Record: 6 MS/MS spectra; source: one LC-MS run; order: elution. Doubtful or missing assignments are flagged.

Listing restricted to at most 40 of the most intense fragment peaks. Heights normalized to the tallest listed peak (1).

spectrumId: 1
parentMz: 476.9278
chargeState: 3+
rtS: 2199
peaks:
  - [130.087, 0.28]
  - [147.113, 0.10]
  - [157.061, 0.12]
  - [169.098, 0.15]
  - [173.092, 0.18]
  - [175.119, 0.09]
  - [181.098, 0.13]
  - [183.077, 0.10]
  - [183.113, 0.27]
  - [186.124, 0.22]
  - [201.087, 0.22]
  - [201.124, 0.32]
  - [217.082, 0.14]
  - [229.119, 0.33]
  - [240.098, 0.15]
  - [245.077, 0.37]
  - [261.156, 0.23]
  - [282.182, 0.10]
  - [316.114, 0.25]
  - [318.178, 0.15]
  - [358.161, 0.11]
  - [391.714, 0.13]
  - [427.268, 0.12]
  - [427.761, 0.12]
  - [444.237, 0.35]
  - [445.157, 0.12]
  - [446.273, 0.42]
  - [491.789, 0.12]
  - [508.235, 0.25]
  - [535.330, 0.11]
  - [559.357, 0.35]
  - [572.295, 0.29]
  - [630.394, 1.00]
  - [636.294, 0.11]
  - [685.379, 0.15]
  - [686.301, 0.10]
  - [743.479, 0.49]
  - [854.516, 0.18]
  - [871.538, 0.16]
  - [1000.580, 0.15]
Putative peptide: LDEAEQLALK(cam)GGK, 0.35 or LDEAEQIALK(cam)GGK, 0.35
Measured neutral mass: 1427.762 Da
What each peak is (top candidate): y1 = 147.113, y3 = 261.156, y4 = 446.273, y5 = 559.357, y6 = 630.394, y7 = 743.479, y8 = 871.538, y9 = 1000.580, b2 = 229.119, b3 = 358.161, b6 = 686.301, y1-NH3 = 130.087, y2-H2O = 186.124, y8-NH3 = 854.516, y8-NH3²⁺ = 427.761, y9-H2O²⁺ = 491.789, a2 = 201.124, int(EA-CO) = 173.092, int(EA-H2O) = 183.077, int(EA) = 201.087, int(DE-CO) = 217.082, int(DE) = 245.077, int(DEA) = 316.114, int(ALK(cam)G) = 427.268, int(DEAE) = 445.157

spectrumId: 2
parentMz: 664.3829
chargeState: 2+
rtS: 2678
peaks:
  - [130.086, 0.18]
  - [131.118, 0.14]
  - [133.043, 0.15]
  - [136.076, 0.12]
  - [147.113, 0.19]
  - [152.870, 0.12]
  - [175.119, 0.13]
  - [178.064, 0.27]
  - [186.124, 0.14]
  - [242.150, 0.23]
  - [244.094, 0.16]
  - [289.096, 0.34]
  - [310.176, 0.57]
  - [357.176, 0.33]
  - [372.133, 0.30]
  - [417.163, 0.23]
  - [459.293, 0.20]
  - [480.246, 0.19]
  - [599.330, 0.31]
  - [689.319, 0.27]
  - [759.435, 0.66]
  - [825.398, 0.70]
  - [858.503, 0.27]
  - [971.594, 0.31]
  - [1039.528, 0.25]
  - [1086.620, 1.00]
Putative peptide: LQDLVDK(cam)LQAK, 0.45 or LQDLVD(cam)KLQAK, 0.30
Measured neutral mass: 1326.751 Da
What each peak is (top candidate): y1 = 147.113, y4 = 459.293, y6 = 759.435, y7 = 858.503, y8 = 971.594, y9 = 1086.620, b2 = 242.150, b3 = 357.176, y1-NH3 = 130.086, y10-NH3²⁺ = 599.330, int(QD) = 244.094

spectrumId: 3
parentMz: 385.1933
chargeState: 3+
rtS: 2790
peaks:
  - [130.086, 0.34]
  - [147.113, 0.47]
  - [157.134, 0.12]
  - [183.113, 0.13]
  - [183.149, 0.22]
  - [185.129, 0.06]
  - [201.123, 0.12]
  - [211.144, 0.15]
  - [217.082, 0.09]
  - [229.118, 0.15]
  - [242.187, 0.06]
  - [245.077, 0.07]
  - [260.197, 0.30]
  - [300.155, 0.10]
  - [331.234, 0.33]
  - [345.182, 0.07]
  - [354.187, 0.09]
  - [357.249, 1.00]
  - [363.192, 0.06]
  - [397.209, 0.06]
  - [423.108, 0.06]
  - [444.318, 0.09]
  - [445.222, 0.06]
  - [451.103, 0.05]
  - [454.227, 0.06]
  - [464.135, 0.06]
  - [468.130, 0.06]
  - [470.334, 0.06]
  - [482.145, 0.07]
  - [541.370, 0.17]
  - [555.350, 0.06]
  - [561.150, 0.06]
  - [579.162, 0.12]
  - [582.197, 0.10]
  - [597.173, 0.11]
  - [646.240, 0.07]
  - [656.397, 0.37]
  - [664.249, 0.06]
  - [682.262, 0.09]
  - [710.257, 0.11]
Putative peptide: LDEAEQLALK with an aluminium ion in place of three protons (+23.958 Da) (unlocalised), 0.45 or LDEAEQIALK and an aluminium ion in place of three protons (+23.958 Da), position not fixed by the fragments, 0.45
Measured neutral mass: 1152.558 Da
What each peak is (top candidate): y1 = 147.113, y2 = 260.197, y3 = 331.234, y4 = 444.318, b2 = 229.118, b5 = 582.197, b6 = 710.257, y1-NH3 = 130.086, y2-H2O = 242.187, y5-NH3 = 555.350, y8-H2O²⁺ = 454.227, a2 = 201.123, a6 = 682.262, int(E(al)AEQ) = 482.145

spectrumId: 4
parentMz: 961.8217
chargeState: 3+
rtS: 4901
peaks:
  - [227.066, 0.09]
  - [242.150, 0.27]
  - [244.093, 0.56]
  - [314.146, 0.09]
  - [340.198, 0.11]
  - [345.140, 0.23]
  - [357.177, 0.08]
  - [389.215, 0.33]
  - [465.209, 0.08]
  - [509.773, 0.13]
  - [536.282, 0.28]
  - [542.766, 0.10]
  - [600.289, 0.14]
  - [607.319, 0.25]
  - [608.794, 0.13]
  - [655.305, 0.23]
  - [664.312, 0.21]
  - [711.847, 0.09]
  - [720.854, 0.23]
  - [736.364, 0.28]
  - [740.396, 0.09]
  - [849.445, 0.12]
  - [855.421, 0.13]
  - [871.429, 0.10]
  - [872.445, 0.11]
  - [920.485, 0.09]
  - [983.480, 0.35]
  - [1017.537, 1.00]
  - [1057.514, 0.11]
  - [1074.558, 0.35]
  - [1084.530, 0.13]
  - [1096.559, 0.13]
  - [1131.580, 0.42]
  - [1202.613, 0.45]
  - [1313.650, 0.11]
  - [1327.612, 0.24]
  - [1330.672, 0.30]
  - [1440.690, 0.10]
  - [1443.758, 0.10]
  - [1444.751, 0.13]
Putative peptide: DQTPGK(cam)GTLEDQIIQANPALEAFGNAK, 0.35 or DQTPGKGTLE(cam)DQIIQANPALEAFGNAK, 0.35
Measured neutral mass: 2882.443 Da
What each peak is (top candidate): y4 = 389.215, y5 = 536.282, y6 = 607.319, y7 = 736.364, y8 = 849.445, y9 = 920.485, y10 = 1017.537, y11 = 1131.580, y12 = 1202.613, y13 = 1330.672, y14 = 1443.758, b2 = 244.093, b3 = 345.140, b10 = 1084.530, b10²⁺ = 542.766, b11²⁺ = 600.289, b12 = 1327.612, b12²⁺ = 664.312, b13 = 1440.690, b13²⁺ = 720.854, b20²⁺ = 1074.558, y13-NH3 = 1313.650, b2-NH3 = 227.066, b12-H2O²⁺ = 655.305, b13-H2O²⁺ = 711.847, int(QI) = 242.150, int(QAN) = 314.146, int(PGK(cam)) = 340.198, int(DQI) = 357.177, y14 M+1 = 1444.751

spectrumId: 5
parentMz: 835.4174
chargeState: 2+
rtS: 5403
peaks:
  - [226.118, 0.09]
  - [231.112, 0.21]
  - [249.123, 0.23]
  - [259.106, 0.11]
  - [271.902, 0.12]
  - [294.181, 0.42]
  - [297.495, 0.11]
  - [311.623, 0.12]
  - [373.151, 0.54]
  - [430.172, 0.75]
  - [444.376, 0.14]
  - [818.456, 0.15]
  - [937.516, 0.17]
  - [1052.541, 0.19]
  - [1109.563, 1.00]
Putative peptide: EFNGLGDC(cam)LTK(fo)IFK, 0.35
Measured neutral mass: 1668.820 Da
What each peak is: y2 = 294.181, y7 = 937.516, y8 = 1052.541, y9 = 1109.563, b2-H2O = 259.106, b3-H2O = 373.151, b4-H2O = 430.172, a2 = 249.123

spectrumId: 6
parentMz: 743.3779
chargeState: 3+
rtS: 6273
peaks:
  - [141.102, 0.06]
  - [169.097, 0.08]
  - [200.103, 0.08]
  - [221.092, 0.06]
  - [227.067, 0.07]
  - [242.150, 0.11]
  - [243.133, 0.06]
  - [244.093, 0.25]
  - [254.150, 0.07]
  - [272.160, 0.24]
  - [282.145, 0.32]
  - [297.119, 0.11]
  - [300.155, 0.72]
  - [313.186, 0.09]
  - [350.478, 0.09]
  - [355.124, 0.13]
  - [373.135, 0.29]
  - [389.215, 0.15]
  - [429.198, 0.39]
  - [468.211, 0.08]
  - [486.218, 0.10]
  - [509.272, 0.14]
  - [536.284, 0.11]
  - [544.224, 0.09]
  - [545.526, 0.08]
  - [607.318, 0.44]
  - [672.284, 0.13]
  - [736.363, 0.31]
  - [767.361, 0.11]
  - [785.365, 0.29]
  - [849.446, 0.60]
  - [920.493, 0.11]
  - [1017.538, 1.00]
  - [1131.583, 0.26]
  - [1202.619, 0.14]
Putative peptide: (fo)-GTLEDQIIQANPALEAFGNAK, 0.85
Theoretical neutral mass: 2227.1121 Da; Measured neutral mass: 2227.112 Da; Order not fixed by the main ion series: G1-L3, I8-Q9, G18-K21
What each peak is: y4 = 389.215, y5 = 536.284, y6 = 607.318, y7 = 736.363, y8 = 849.446, y9 = 920.493, y10 = 1017.538, y10²⁺ = 509.272, y11 = 1131.583, y12 = 1202.619, b3 = 300.155, b4 = 429.198, b5 = 544.224, b6 = 672.284, b7 = 785.365, b3-H2O = 282.145, b7-H2O = 767.361, a3 = 272.160, int(PA-CO) = 141.102, int(PA) = 169.097, int(QA) = 200.103, int(QI) = 242.150, int(LE) = 243.133, int(DQ) = 244.093, int(IQA) = 313.186, int(EDQ-H2O) = 355.124, int(EDQ) = 373.135, int(LEDQ) = 486.218

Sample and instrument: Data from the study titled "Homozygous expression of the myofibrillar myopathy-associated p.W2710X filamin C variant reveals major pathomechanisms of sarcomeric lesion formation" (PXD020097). The sample derives from Mus musculus. Laser microdissection of type I and II soleus fiber sarcoplasm; formic acid lysis, reduction/alkylation, tryptic digestion; ~200 ng peptides on UltiMate 3000 nano LC coupled to Q Exactive, label-free DDA; Mascot search, spectral counting. The sample: material: soleus muscle fiber sarcoplasm, laser-microdissected; extract: tryptic digest. The proteins underwent trypsin digestion. Mass spectrometer: Q Exactive.